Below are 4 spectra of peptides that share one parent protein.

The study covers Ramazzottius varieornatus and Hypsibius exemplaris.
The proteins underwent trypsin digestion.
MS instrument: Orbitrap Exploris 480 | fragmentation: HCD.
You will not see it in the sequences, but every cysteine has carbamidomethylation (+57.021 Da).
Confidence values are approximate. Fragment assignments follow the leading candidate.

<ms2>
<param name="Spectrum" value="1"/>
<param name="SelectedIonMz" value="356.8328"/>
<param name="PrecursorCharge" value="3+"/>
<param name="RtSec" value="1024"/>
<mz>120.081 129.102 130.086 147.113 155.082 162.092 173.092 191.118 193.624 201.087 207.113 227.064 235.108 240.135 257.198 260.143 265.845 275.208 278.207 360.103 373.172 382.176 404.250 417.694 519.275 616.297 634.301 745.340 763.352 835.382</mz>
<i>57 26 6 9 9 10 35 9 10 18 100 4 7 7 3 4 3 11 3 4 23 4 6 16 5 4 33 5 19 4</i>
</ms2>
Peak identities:
147.113 y(1) +K
275.208 y(2) +K
404.250 y(3) +E
519.275 y(4) +D
260.143 y(4)++
634.301 y(5) +D
763.352 y(6) +E
382.176 y(6)++
417.694 y(7)++ +A
235.108 b(2) +SF
129.102 y(1)-H2O
130.086 y(1)-NH3
257.198 y(2)-H2O
193.624 y(3)-H2O++
616.297 y(5)-H2O
745.340 y(6)-H2O
373.172 y(6)-H2O++
207.113 a(2)
173.092 internal-AE-CO
201.087 internal-AE
360.103 internal-EDD
120.081 Imm-F
Likeliest peptide: SFAEDDEKK [confident, 99%]

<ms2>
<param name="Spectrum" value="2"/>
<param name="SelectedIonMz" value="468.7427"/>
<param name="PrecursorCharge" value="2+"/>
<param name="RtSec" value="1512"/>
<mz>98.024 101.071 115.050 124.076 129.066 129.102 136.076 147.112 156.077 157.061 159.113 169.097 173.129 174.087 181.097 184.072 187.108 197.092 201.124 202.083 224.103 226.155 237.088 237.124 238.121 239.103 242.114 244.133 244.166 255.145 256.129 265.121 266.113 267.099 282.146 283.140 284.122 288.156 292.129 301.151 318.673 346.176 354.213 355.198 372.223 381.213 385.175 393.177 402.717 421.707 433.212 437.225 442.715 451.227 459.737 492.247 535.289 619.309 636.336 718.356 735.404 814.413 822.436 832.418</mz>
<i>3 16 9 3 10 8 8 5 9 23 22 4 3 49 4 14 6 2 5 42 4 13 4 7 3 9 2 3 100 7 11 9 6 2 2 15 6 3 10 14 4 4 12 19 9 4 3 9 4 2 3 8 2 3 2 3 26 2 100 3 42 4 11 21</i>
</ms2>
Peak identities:
147.112 y(1) +K
244.166 y(2) +P
372.223 y(3) +Q
535.289 y(4) +Y
636.336 y(5) +T
318.673 y(5)++
735.404 y(6) +V
822.436 y(7) +S
202.083 b(2) +NS
301.151 b(3) +V
129.102 y(1)-H2O
226.155 y(2)-H2O
354.213 y(3)-H2O
355.198 y(3)-NH3
619.309 y(5)-NH3
402.717 y(7)-H2O++
184.072 b(2)-H2O
283.140 b(3)-H2O
284.122 b(3)-NH3
385.175 b(4)-NH3
174.087 a(2)
459.737 parent-H2O++
159.113 internal-SV-CO
169.097 internal-SV-H2O
173.129 internal-VT-CO
187.108 internal-SV
201.124 internal-VT
288.156 internal-SVT
292.129 internal-YQ
393.177 internal-TYQ
492.247 internal-VTYQ
101.071 Imm-Q
136.076 Imm-Y
Likeliest peptide: NSVTYQPK [confident, 99%]

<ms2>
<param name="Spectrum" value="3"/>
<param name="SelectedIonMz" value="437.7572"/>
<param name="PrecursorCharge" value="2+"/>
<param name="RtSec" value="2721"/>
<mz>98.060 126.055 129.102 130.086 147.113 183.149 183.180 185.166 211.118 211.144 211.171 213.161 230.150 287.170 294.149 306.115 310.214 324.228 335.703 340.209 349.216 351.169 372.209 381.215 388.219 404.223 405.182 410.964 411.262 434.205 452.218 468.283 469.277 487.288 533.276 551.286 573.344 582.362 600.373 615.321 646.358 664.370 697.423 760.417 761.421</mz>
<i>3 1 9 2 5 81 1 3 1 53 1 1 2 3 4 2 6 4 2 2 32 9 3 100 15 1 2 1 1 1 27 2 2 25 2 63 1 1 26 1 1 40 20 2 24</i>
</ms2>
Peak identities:
147.113 y(1) +K
294.149 y(2) +M[Oxidation]
351.169 y(3) +G
452.218 y(4) +T
551.286 y(5) +V
664.370 y(6) +I
761.421 y(7) +P
381.215 y(7)++
211.144 b(2) +LP
324.228 b(3) +I
129.102 y(1)-H2O
130.086 y(1)-NH3
230.150 y(2)-CH4SO
287.170 y(3)-CH4SO
388.219 y(4)-CH4SO
434.205 y(4)-H2O
487.288 y(5)-CH4SO
533.276 y(5)-H2O
600.373 y(6)-CH4SO
646.358 y(6)-H2O
697.423 y(7)-CH4SO
349.216 y(7)-CH4SO++
372.209 y(7)-H2O++
183.149 a(2)
185.166 internal-IV-CO
213.161 internal-IV
306.115 internal-TGM[Oxidation]
310.214 internal-PIV
405.182 internal-VTGM[Oxidation]
411.262 internal-PIVT
468.283 internal-PIVTG
615.321 internal-PIVTGM[Oxidation]
Likeliest peptide: LPIVTGM[Oxidation]K [confident, 99%]

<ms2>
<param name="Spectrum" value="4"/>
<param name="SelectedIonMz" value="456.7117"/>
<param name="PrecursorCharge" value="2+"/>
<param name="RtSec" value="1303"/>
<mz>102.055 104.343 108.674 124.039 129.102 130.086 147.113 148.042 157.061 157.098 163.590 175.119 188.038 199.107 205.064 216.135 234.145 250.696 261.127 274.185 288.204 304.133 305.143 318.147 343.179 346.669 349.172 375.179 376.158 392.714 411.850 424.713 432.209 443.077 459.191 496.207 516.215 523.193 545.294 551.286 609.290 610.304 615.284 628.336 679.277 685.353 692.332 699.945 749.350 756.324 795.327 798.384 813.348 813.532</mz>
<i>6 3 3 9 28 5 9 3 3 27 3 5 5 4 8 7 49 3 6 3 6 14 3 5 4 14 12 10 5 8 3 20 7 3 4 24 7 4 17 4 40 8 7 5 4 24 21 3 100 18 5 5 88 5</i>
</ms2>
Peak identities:
147.113 y(1) +K
234.145 y(2) +S
349.172 y(3) +D
496.207 y(4) +M[Oxidation]
609.290 y(5) +L
756.324 y(6) +M[Oxidation]
813.348 y(7) +G
157.098 b(2) +VG
304.133 b(3) +M[Oxidation]
679.277 b(6) +LM[Oxidation]D
130.086 y(1)-NH3
216.135 y(2)-H2O
432.209 y(4)-CH4SO
545.294 y(5)-CH4SO
692.332 y(6)-CH4SO
749.350 y(7)-CH4SO
795.327 y(7)-H2O
615.284 b(6)-CH4SO
129.102 a(2)
424.713 parent-CH4SO++
205.064 internal-GM[Oxidation]
261.127 internal-M[Oxidation]L
318.147 internal-GM[Oxidation]L
523.193 internal-M[Oxidation]LM[Oxidation]D
Likeliest peptide: VGM[Oxidation]LM[Oxidation]DSK [confident, 99%]

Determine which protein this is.
Vitellogenin-6 (BV898_04117, A0A1W0X3L9, Hypsibius exemplaris).